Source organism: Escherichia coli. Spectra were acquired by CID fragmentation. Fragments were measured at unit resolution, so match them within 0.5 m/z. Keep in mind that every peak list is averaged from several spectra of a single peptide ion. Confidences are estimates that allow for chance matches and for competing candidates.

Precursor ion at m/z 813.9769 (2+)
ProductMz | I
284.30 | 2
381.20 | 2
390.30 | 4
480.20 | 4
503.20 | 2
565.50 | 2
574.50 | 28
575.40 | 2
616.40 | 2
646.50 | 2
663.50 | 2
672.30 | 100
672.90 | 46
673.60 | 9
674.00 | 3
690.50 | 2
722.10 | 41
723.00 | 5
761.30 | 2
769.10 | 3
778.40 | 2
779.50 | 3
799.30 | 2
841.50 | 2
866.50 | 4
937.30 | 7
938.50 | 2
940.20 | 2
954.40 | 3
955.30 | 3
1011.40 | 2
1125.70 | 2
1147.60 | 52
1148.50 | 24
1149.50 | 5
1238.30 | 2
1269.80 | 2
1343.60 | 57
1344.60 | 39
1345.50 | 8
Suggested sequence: AIVPVPIASYLLNEK (secure, 99%)
Elemental formula: C77H127N17O21; Calculated mass: 1625.9392 Da
Interpreted peaks: b3 at 284.30, y3 at 390.30, b5 at 480.20, y4 at 503.20, y10++ at 574.50, y5 at 616.40, y12-H2O++ at 663.50, y12++ or b7-H2O at 672.30, b7 at 690.50, y13++ at 722.10, y14++ at 778.40, y6 at 779.50, y7 at 866.50, y10 at 1147.60, y10 13C at 1148.50, y12 at 1343.60, y12 13C at 1344.60